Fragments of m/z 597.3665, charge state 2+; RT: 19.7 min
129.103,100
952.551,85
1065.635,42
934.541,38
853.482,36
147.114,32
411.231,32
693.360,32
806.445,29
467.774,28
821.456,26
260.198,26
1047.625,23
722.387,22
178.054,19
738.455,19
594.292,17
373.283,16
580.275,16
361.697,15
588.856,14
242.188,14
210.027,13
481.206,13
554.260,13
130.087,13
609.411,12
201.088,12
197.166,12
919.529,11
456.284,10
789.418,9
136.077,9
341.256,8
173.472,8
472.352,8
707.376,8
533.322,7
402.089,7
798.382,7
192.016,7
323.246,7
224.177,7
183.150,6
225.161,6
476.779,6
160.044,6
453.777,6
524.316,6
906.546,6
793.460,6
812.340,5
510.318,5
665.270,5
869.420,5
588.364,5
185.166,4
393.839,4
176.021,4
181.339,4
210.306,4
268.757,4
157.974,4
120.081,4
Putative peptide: KLVDEHVLIK
Reliability: firm
Molecular formula: C55H96N14O15
Error: +0.4 ppm
Neutral mass: 1192.718 Da
Annotated peaks:
y1: 147.114
y2: 260.198
y3: 373.283
y4: 472.352
y5: 609.411
y6: 738.455
y7: 853.482
y8: 952.551
y8^2: 476.779
y9: 1065.635
y9^2: 533.322
b2: 242.188
b3: 341.256
b4: 456.284
b6: 722.387
b6^2: 361.697
b7: 821.456
b7^2: 411.231
b8: 934.541
b8^2: 467.774
b9: 1047.625
b9^2: 524.316
y1-H2O: 129.103
y1-NH3: 130.087
b2-H2O: 224.177
b2-NH3: 225.161
b3-H2O: 323.246
a7: 793.460
a8: 906.546
precursor-H2O^2: 588.364
precursor-NH3^2: 588.856
int. VDEH: 481.206

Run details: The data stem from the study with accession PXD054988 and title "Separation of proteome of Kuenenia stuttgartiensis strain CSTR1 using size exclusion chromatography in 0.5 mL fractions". The analysed material came from Candidatus Kuenenia stuttgartensis. Conditions of this sample: run type: fraction series; strain: CSTR1; material: cell extract; extract: size exclusion fraction F18 (0.5 mL); fraction: F18. The digesting enzyme was trypsin. Fragmentation by HCD; spectra measured on Orbitrap Fusion.